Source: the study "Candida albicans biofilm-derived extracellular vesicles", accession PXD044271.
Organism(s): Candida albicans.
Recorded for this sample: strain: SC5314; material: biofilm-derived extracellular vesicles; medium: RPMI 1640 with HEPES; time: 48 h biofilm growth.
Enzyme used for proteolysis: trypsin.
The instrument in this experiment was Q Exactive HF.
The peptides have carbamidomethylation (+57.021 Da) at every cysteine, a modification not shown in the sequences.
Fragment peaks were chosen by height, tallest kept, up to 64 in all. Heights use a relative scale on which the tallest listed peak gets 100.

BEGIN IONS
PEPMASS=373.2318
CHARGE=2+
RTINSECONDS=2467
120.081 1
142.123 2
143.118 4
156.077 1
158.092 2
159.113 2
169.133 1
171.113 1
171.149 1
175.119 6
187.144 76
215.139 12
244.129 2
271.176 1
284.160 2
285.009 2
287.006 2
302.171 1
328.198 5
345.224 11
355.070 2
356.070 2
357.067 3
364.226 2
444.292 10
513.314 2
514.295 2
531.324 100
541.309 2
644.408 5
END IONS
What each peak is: 531.324 [y5], 187.144 [a2], 215.139 [b2], 345.224 [y3], 444.292 [y4], 175.119 [y1], 328.198 [y3-NH3], 644.408 [y6], 143.118 [internal-GL-CO], 513.314 [y5-H2O], 284.160 [b3-H2O], 158.092 [y1-NH3], 244.129 [internal-SVG], 514.295 [y5-NH3], 364.226 [prec-H2O 2+], 302.171 [b3], 171.113 [internal-GL], 271.176 [y2-NH3]
Best hit: TLSVGLR
Match confidence: 99%
Precursor error: -0.5 ppm
Explained intensity: 91%
Bonds covered: 5 of 6
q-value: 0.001
Measured neutral mass: 744.449 Da